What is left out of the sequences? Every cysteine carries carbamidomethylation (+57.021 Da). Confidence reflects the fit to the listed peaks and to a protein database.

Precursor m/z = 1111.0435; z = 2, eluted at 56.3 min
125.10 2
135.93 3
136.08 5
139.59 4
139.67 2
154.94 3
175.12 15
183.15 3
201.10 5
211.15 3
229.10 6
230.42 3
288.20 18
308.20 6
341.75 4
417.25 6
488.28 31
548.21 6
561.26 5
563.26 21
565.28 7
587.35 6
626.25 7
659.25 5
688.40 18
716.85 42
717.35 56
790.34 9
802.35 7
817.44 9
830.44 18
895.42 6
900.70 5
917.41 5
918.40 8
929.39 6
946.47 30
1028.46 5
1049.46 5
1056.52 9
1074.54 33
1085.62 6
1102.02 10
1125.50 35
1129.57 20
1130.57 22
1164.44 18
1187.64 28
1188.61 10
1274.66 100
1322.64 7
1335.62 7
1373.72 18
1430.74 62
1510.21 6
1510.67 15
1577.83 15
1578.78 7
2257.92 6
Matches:
1. IEDGNNFGVSIQEETVAELR at M+1 (confidence 90%)
Modifications: none
Calculated mass: 2219.0706 Da
Share of listed intensity explained: 51%
Source protein: Proteasome activator complex subunit 3 (PSME3, P61289)
Location: 147-166
Taxon: Homo sapiens
Precursor neutral mass: 2220.072 Da (M+1 peak)
Stretches of unproven order: I1-N6
Marked peaks: 175.12 = y1, 288.20 = y2, 417.25 = y3, 488.28 = y4, 587.35 = y5, 626.25 = b6-NH3, 688.40 = y6, 790.34 = b7, 817.44 = y7, 929.39 = b9-NH3, 946.47 = y8, 1056.52 = y9-H2O, 1074.54 = y9, 1102.02 = precursor-NH3 2+, 1187.64 = y10, 1274.66 = y11, 1373.72 = y12, 1430.74 = y13, 1577.83 = y14

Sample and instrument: Sample organism: Homo sapiens. Enzyme used for proteolysis: trypsin. Note that fragmentation was by HCD.